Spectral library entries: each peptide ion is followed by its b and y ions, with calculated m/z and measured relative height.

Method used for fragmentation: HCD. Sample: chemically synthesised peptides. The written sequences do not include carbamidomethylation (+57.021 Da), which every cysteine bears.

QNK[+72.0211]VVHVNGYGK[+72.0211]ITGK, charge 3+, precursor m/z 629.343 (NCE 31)
147.113 60 y1
204.134 46 y2
243.109 12 b2
305.182 79 y3
338.205 3 y6++
389.714 11 b6++
418.266 36 y4
419.737 7 y7++
439.248 14 b7++
443.225 14 b3
606.312 11 b10++
618.382 9 y5
634.823 13 b11++
641.362 9 b5
675.404 26 y6
722.401 3 y13++
778.421 1 b6
838.467 13 y7
870.457 1 b15++
877.489 11 b7
895.488 100 y8
1268.638 4 b11

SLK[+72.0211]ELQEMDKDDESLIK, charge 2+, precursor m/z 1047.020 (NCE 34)
147.113 46 y1
201.123 9 b2
260.197 32 y2
401.239 100 b3
460.313 21 y4
530.282 47 b4
589.356 29 y5
643.366 15 b5
704.383 13 y6
782.382 14 y13++
819.409 17 y7
900.467 14 b7
946.961 19 y15++
947.504 33 y8
1062.531 25 y9
1193.572 35 y10
1322.614 44 y11
1450.673 26 y12
1563.757 39 y13
1692.800 22 y14
1833.842 12 b15

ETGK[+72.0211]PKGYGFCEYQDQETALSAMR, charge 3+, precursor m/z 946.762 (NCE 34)
175.119 68 y1
231.098 8 b2
288.119 34 b3
306.159 13 y2
377.197 24 y3
464.229 80 y4
577.313 43 y5
648.350 53 y6
713.383 12 b6
749.397 97 y7
770.404 4 b7
878.440 67 y8
933.468 10 b8
990.489 25 b9
1006.499 71 y9
1121.526 100 y10
1137.557 18 b10
1249.584 61 y11
1412.647 23 y12
1541.690 11 y13

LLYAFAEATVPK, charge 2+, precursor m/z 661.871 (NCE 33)
147.113 20 y1
227.175 92 b2
244.166 100 y2
343.234 15 y3
390.239 26 b3
431.737 5 y8++
444.282 10 y4
461.276 5 b4
515.319 19 y5
644.361 24 y6
715.398 36 y7
862.467 61 y8
933.504 57 y9
1096.567 52 y10
1209.651 5 y11

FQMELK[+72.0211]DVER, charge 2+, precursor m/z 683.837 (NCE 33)
175.119 13 y1
276.134 39 b2
304.162 5 y2
403.230 16 y3
407.175 3 b3
416.232 2 y6++
518.257 18 y4
536.217 2 b4
718.373 21 y5
831.457 30 y6
960.500 36 y7
1091.540 100 y8
1219.599 2 y9

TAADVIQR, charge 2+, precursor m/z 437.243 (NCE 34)
173.092 15 b2
175.119 100 y1
244.129 1 b3
303.178 7 y2
359.156 1 b4
416.262 6 y3
515.330 13 y4
630.357 11 y5
699.367 1 b7
701.394 22 y6
772.431 3 y7

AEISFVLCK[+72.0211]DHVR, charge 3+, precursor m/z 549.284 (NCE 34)
175.119 67 y1
201.087 100 b2
274.187 13 y2
314.171 17 b3
411.246 30 y3
526.273 25 y4
726.389 28 y5